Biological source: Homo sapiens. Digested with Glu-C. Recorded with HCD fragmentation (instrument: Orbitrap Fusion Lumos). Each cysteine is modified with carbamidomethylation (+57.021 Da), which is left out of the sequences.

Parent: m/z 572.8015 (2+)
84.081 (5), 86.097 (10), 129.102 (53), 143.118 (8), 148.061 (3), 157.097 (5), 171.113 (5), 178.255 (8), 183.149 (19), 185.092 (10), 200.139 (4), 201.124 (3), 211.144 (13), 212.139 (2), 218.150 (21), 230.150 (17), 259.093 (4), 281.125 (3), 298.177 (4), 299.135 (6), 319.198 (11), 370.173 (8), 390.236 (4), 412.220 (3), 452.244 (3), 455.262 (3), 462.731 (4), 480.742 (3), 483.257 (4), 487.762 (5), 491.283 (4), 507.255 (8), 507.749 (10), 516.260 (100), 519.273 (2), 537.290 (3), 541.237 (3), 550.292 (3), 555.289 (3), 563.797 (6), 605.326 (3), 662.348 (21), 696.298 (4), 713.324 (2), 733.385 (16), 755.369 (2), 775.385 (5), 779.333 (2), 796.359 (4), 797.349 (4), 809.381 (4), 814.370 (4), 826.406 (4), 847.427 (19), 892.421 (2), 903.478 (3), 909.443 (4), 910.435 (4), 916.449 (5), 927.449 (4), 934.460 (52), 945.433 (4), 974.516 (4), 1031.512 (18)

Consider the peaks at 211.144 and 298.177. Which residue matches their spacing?
A gap of 87.033 fits serine (S), residue mass 87.032.

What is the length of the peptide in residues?
Peptide length = 12 residues.

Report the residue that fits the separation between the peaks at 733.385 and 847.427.
Measured gap 114.042 versus residue mass 114.043: a match to asparagine (N).

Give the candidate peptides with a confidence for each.
LPSNAGNTATKA - 99%

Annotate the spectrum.
immonium K-NH3 84.08
immonium L/I 86.10
internal-PS-CO 157.10
a2 183.15
internal-PS 185.09
y2-H2O 200.14
y2-NH3 201.12
b2 211.14
internal-TK-H2O 212.14
y2 218.15
internal-TK 230.15
internal-PSN-H2O 281.13
b3 298.18
internal-PSN 299.14
y3 319.20
internal-PSNA 370.17
y4 390.24
b4 412.22
a5 455.26
b5 483.26
y5 491.28
y11-H2O 2+ 507.26
y11-NH3 2+ 507.75
y11 2+ 516.26
b11-H2O 2+ 519.27
internal-PSNAGN 541.24
parent-H2O 2+ 563.80
y6 605.33
y7 662.35
y8 733.39
b8 755.37
b9-NH3 809.38
b9 826.41
y9 847.43
b10-H2O 909.44
b10-NH3 910.44
y10-H2O 916.45
b10 927.45
y10 934.46
y11 1031.51

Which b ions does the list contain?
b2, b3, b4, b5, b8, b9 and b10.

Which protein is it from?
Nostrin (NOSTRIN, Q8IVI9), residues 495 to 506.

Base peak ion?
mz=516.260; ion=y11 2+; description=the last 11 residues (PSNAGNTATKA), charge 2+

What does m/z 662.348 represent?
m/z 662.348 is assigned as y7, that is, the last 7 residues (GNTATKA), charge 1+.